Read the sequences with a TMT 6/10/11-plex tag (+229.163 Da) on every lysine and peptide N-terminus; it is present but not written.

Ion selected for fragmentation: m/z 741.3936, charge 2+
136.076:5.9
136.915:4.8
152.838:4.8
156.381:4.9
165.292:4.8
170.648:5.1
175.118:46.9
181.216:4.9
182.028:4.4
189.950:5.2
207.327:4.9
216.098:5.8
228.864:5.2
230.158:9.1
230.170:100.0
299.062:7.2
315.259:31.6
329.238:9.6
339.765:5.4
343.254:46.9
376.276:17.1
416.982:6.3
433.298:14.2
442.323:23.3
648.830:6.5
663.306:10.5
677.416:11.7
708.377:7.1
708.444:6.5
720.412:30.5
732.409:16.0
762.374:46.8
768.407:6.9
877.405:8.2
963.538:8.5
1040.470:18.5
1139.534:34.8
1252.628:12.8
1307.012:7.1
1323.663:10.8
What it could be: {"IVYDVSGAASDR": 0.99}
PTMs: only the fixed ones
Chemical formula: C61[13C]4H105N16[15N]O22
Precursor mass error: +0.1 ppm
Explained intensity: 67%
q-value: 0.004
Species: Canis lupus
Observed mass: 1480.773 Da
Order not fixed by the main ion series: S6-G7, A8-D11
Ions assigned: [(230.170, "whole tag"), (175.118, "y1"), (343.254, "b1"), (762.374, "y8"), (1139.534, "y11"), (315.259, "a1"), (720.412, "b4"), (442.323, "b2"), (1040.470, "y10"), (663.306, "y7"), (963.538, "b7"), (877.405, "y9"), (136.076, "immonium Y"), (216.098, "int. SGA")]

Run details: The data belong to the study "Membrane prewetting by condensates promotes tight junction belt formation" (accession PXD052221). The sample material stems from Canis lupus familiaris. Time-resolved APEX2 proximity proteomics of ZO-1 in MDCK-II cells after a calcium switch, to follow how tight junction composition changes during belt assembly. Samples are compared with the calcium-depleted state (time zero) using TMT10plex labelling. Sample details: strain: MDCK-II. Proteolytic enzyme: trypsin. Which instrument? Orbitrap Fusion Lumos.